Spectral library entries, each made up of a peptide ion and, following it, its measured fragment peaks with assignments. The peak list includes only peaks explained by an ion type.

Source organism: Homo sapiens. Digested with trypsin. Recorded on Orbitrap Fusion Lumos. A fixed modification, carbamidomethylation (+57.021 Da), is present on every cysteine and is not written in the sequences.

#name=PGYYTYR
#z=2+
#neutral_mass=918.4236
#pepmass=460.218
| m/z | 相対強度 | 帰属 |
| :-: | :-: | :-: |
| 822.3765 | 1.000 | y6+ |
| 765.3553 | 0.285 | y5+ |
| 602.2930 | 0.283 | y4+ |
| 439.2298 | 0.132 | y3+ |
| 422.1980 | 0.030 | y3-NH3+ |
| 338.1807 | 0.060 | y2+ |
| 321.1553 | 0.039 | y2-NH3+ |
| 318.1447 | 0.086 | b3+ |
| 175.1181 | 0.188 | y1+ |
| 158.0913 | 0.040 | y1-NH3+ |
| 155.0808 | 0.241 | b2+ |
| 136.0751 | 0.191 | immonium Y |
| 127.0858 | 0.107 | a2+ |
ID confidence: very high

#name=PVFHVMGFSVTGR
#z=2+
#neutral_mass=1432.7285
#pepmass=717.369
| m/z | 相対強度 | 帰属 |
| :-: | :-: | :-: |
| 1237.6119 | 0.265 | y11+ |
| 1090.5463 | 0.377 | y10+ |
| 953.4876 | 0.811 | y9+ |
| 854.4186 | 1.000 | y8+ |
| 723.3795 | 0.354 | y7+ |
| 711.3723 | 0.086 | b6+ |
| 666.3653 | 0.072 | y6+ |
| 619.3076 | 0.117 | y11++ |
| 580.3224 | 0.158 | b5+ |
| 545.7772 | 0.199 | y10++ |
| 519.2839 | 0.082 | y5+ |
| 481.2590 | 0.227 | b4+ |
| 453.2607 | 0.165 | a4+ |
| 384.2018 | 0.184 | internal-VFH |
| 344.1964 | 0.138 | b3+ |
| 285.1335 | 0.253 | internal-FH |
| 257.1394 | 0.118 | internal-FH-CO |
| 237.1339 | 0.098 | internal-HV |
| 209.1382 | 0.145 | internal-HV-CO |
| 197.1278 | 0.268 | b2+ |
| 175.1181 | 0.252 | y1+ |
| 169.1330 | 0.305 | a2+ |
| 158.0914 | 0.058 | y1-NH3+ |
ID confidence: very high

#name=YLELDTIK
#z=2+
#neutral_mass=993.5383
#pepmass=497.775
| m/z | 相対強度 | 帰属 |
| :-: | :-: | :-: |
| 831.4830 | 0.191 | y7+ |
| 718.3987 | 0.421 | y6+ |
| 700.3926 | 0.078 | y6-H2O+ |
| 589.3495 | 0.104 | y5+ |
| 476.2696 | 0.074 | y4+ |
| 277.1552 | 0.095 | b2+ |
| 260.1957 | 0.124 | y2+ |
| 249.1594 | 0.415 | a2+ |
| 147.1119 | 0.230 | y1+ |
| 136.0750 | 1.000 | immonium Y |
| 130.0856 | 0.145 | y1-NH3+ |
| 129.1017 | 0.318 | y1-H2O+ |
| 102.0546 | 0.093 | immonium E |
ID confidence: very high

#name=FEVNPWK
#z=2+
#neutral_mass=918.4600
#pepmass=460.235
| m/z | 相対強度 | 帰属 |
| :-: | :-: | :-: |
| 772.3950 | 0.159 | y6+ |
| 754.3864 | 0.058 | y6-H2O+ |
| 643.3539 | 0.258 | y5+ |
| 544.2865 | 0.130 | y4+ |
| 527.2626 | 0.063 | y4-NH3+ |
| 526.2757 | 0.025 | y4-H2O+ |
| 430.2439 | 0.485 | y3+ |
| 412.2329 | 0.023 | y3-H2O+ |
| 398.1817 | 0.035 | internal-NPW |
| 376.1856 | 0.012 | b3+ |
| 343.1617 | 0.020 | internal-EVN |
| 333.1913 | 0.102 | y2+ |
| 325.1500 | 0.029 | internal-EVN-H2O |
| 315.1816 | 0.011 | y2-H2O+ |
| 311.1704 | 0.025 | internal-VNP |
| 284.1384 | 0.188 | internal-PW |
| 277.1173 | 0.230 | b2+ |
| 256.1435 | 0.124 | internal-PW-CO |
| 249.1225 | 0.500 | a2+ |
| 214.1179 | 0.080 | internal-VN |
| 159.0909 | 0.050 | immonium W |
| 147.1121 | 0.054 | y1+ |
| 130.0856 | 0.041 | y1-NH3+ |
| 129.1017 | 0.029 | y1-H2O+ |
| 120.0801 | 1.000 | immonium F |
| 102.0544 | 0.046 | immonium E |
ID confidence: very high